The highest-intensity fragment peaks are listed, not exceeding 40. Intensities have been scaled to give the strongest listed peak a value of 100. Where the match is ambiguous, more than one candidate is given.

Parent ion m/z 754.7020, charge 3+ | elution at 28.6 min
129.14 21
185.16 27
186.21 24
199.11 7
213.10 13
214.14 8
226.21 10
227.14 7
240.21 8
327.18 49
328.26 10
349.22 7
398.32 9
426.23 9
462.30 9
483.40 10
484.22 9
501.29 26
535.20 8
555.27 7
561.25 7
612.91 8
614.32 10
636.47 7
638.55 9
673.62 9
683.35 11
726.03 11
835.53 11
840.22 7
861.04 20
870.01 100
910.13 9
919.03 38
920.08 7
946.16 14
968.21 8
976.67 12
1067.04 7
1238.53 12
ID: VINVPEEKAQS[+79.9663]EEDIPKEK
Probability: 75%
Neutral mass: 2261.084 Da
Interpreted peaks:
501.29 → y4
614.32 → y5 +I
919.03 → y15^2
612.91 → y15^3
213.10 → b2 +VI
327.18 → b3 +N
426.23 → b4 +V
555.27 → b10^2
638.55 → b11^2 +S[+79.9663]
129.14 → y1-18
910.13 → y15-18^2
976.67 → y17-98^2
673.62 → b18-98^3
185.16 → a2
398.32 → a4
870.01 → y15-98^2 or y14^2

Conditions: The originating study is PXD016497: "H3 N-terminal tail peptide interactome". Material from Xenopus laevis was analysed. Experimental condition: material: egg extract; extract: biotinylated H3.3 N-terminal tail peptide pull-down, streptavidin beads. Proteins were proteolysed with trypsin. Recorded with HCD fragmentation (instrument: Orbitrap Fusion). Fragments were measured at unit resolution, so match them within 0.5 m/z.